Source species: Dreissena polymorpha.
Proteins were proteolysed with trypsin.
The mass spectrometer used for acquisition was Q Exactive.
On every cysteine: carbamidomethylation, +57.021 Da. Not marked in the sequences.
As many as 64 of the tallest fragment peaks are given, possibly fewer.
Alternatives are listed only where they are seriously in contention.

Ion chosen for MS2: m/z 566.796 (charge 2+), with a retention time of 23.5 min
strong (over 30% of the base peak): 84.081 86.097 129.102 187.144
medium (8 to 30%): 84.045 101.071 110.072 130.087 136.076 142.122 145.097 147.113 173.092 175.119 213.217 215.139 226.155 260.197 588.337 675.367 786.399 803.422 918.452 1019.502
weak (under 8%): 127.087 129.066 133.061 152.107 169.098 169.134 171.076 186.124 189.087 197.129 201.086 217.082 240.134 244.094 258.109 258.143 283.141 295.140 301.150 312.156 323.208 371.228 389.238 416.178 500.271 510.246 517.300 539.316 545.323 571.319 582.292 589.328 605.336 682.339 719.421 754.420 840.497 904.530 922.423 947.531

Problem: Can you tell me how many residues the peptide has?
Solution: 10 amino acid residues.

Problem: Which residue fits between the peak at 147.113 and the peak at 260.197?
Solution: Observed 113.084, residue mass 113.084, matched to leucine or isoleucine (L/I).

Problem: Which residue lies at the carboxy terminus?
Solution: K (lysine).

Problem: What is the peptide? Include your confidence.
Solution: ITDQSAQEIK [very high]

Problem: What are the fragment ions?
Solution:
- immonium E-H2O, 84.045
- immonium K-NH3, 84.081
- immonium L/I, 86.097
- immonium Q, 101.071
- y1-H2O, 129.102
- y1-NH3, 130.087
- y1, 147.113
- a2, 187.144
- internal TD-CO, 189.087
- b2-H2O, 197.129
- b2, 215.139
- internal TD, 217.082
- internal DQ, 244.094
- internal QE, 258.109
- y2, 260.197
- b3-H2O, 312.156
- y3-H2O, 371.228
- y3, 389.238
- internal SAQE, 416.178
- y4-NH3, 500.271
- y4, 517.300
- y5, 588.337
- y6, 675.367
- y7-NH3, 786.399
- y7, 803.422
- y8, 918.452
- y9, 1019.502

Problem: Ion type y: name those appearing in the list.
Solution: y1, y2, y3, y4, y5, y6, y7, y8 and y9.

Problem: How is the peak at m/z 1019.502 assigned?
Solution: m/z 1019.502 is assigned as y9, that is, the last 9 residues (TDQSAQEIK), charge 1+.

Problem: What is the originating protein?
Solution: Uncharacterized protein (DPMN_018846, A0A9D4S6R4), residues 69 to 78 (not unique: other genes encoding it, 1).